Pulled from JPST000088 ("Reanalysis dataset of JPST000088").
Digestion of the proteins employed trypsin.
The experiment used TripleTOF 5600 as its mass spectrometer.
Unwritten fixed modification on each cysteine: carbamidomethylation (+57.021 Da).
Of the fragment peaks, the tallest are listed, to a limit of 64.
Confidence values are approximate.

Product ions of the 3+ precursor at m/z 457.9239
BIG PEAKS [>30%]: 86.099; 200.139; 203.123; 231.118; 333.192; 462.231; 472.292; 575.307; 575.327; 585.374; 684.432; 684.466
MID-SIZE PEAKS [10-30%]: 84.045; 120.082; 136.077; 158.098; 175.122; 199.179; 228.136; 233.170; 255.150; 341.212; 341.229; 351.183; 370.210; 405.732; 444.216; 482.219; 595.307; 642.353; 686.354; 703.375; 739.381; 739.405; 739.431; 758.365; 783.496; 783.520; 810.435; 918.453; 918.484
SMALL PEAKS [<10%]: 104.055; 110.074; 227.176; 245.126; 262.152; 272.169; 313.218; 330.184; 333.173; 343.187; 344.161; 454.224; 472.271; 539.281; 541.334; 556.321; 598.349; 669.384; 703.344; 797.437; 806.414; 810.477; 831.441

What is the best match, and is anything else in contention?
1) NLLLSGAQLEASR: firm, 99%

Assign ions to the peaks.
ion	m/z
y(1)	175.122
y(2)	262.152
y(3)	333.192
y(4)	462.231
y(5)	575.307
y(6)	703.375
y(8)	831.441
y(9)	918.453
b(2)	228.136
b(3)	341.212
b(5)	541.334
b(6)	598.349
b(7)	669.384
b(8)	797.437
y(2)-NH3	245.126
y(4)-H2O	444.216
y(6)-NH3	686.354
y(6)-H2O^2	343.187
a(2)	200.139
a(3)	313.218
int. GAQL	370.210
imm(E-H2O)	84.045
imm(L/I)	86.099

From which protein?
Sideroflexin-3 (SFXN3, Q9BWM7), residues 35 to 47.

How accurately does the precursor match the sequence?
By calculation the m/z is 457.9245, which means an error of -1.4 ppm.